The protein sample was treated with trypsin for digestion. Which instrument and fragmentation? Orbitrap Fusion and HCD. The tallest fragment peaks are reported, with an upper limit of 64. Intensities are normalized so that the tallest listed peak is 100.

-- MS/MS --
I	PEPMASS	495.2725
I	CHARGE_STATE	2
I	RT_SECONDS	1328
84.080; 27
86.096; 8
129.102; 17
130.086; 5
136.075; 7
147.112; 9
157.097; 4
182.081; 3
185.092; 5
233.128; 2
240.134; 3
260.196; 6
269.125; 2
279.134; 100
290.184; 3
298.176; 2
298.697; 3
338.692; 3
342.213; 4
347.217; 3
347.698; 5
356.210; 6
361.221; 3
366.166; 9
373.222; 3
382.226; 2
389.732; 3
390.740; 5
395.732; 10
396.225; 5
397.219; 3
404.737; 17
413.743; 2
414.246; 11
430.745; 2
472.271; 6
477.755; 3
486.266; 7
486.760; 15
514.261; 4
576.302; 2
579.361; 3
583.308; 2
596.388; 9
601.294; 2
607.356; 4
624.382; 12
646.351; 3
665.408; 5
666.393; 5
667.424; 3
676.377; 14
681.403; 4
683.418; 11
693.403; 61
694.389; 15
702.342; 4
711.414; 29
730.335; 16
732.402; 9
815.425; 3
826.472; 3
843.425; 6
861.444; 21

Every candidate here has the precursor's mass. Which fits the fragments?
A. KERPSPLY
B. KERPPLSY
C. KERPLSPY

It's C: KERPLSPY. Matching b and y ions: 6 for A, 7 for B and 11 for C.

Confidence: 0.99
Matched peaks:
m/z 182.081: y1
m/z 279.134: y2
m/z 366.166: y3
m/z 576.302: y5
m/z 732.402: y6
m/z 861.444: y7
m/z 414.246: b3
m/z 624.382: b5
m/z 711.414: b6
m/z 356.210: b6++
m/z 404.737: b7++
m/z 240.134: b2-H2O
m/z 397.219: b3-NH3
m/z 607.356: b5-NH3
m/z 693.403: b6-H2O
m/z 694.389: b6-NH3
m/z 347.698: b6-NH3++
m/z 395.732: b7-H2O++
m/z 396.225: b7-NH3++
m/z 596.388: a5
m/z 683.418: a6
m/z 486.266: prec-H2O++
m/z 486.760: prec-NH3++
m/z 157.097: internal-SP-CO
m/z 185.092: internal-SP
m/z 298.176: internal-PLS
m/z 84.080: imm. K-NH3
m/z 86.096: imm. L/I
m/z 136.075: imm. Y